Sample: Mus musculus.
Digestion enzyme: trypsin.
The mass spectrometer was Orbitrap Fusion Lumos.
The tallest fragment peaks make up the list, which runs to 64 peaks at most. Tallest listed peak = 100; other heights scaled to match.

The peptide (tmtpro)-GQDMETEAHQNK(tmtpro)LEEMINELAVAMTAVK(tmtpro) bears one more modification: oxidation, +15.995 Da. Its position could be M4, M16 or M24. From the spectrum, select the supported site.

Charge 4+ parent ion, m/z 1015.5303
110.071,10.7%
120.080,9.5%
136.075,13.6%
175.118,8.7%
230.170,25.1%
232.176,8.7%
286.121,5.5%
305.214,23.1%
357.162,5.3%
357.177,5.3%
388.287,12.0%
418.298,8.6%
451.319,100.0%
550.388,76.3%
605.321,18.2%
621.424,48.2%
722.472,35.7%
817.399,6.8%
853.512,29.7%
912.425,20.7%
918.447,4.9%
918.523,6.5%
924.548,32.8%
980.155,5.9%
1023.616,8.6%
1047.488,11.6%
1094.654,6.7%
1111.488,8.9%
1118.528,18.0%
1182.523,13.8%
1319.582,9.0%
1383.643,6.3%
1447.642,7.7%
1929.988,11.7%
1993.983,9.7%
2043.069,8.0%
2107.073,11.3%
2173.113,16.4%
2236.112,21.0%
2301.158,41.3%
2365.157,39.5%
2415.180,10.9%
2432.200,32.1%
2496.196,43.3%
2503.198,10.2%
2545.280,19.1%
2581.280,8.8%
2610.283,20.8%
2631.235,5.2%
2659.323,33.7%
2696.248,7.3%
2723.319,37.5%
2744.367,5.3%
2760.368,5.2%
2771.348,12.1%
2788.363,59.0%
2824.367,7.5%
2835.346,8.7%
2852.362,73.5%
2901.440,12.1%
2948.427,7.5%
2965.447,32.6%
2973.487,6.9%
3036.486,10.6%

The answer is M4, corresponding to (tmtpro)-GQDM(ox)ETEAHQNK(tmtpro)LEEMINELAVAMTAVK(tmtpro). Modification at M4 explains b8 at 1182.523, b14 at 2236.112 and b15 at 2365.157; modification at M16 does not. On the basis of b15 at 2365.157, b16 at 2496.196 and b19 at 2852.362, the site that fits is M4, not M24.

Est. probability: 99%
Peak labels:
451.319,y1
550.388,y2
621.424,y3
722.472,y4
853.512,y5
924.548,y6
1023.616,y7
1094.654,y8
605.321,b3
1111.488,b7
1182.523,b8
1319.582,b9
1447.642,b10
1993.983,b12
2107.073,b13
2236.112,b14
2365.157,b15
2496.196,b16
2723.319,b18
2852.362,b19
2965.447,b20
3036.486,b21
817.399,b5-CH4SO
918.447,b6-CH4SO
1047.488,b7-CH4SO
1118.528,b8-CH4SO
1383.643,b10-CH4SO
1929.988,b12-CH4SO
2043.069,b13-CH4SO
2301.158,b15-CH4SO
2432.200,b16-CH4SO
2545.280,b17-CH4SO
2659.323,b18-CH4SO
2788.363,b19-CH4SO
2835.346,b19-NH3
2901.440,b20-CH4SO
2948.427,b20-NH3
2824.367,a19
357.177,INE internal
110.071,imm H
305.214,cleaved tag